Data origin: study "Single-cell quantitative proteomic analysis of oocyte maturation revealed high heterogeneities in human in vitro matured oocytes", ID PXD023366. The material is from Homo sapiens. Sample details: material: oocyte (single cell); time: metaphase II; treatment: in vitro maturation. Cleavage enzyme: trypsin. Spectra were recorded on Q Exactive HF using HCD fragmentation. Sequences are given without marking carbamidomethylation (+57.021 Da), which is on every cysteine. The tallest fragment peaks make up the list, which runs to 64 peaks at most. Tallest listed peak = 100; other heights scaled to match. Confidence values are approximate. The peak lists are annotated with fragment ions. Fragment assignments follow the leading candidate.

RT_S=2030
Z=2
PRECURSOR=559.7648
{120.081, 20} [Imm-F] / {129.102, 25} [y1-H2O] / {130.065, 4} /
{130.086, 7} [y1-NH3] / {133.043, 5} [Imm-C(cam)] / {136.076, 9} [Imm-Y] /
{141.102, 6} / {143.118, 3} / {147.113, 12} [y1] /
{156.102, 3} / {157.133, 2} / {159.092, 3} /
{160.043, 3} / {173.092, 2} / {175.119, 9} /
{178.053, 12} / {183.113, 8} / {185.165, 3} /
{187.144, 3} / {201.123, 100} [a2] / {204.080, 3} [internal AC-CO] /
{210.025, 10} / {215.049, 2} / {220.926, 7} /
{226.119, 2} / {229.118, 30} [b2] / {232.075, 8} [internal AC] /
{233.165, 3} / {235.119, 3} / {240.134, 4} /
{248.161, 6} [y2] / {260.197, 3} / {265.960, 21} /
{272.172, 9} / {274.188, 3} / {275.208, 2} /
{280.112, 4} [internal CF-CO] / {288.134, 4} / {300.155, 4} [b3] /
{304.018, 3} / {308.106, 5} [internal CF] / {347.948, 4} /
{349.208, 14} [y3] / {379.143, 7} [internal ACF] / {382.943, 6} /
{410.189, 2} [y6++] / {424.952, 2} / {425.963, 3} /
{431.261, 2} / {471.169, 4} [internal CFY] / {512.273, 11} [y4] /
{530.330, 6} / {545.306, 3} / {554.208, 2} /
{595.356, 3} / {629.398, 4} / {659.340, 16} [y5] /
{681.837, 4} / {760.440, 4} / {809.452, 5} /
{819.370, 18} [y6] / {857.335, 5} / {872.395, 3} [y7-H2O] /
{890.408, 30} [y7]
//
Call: DLACFYTTK - firm
Modified residues: only the fixed ones
Intensity explained: 64%
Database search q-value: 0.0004
From protein: DnaJ homolog subfamily C member 13 (DNAJC13, O75165)
Species: Homo sapiens
Precursor neutral mass: 1117.515 Da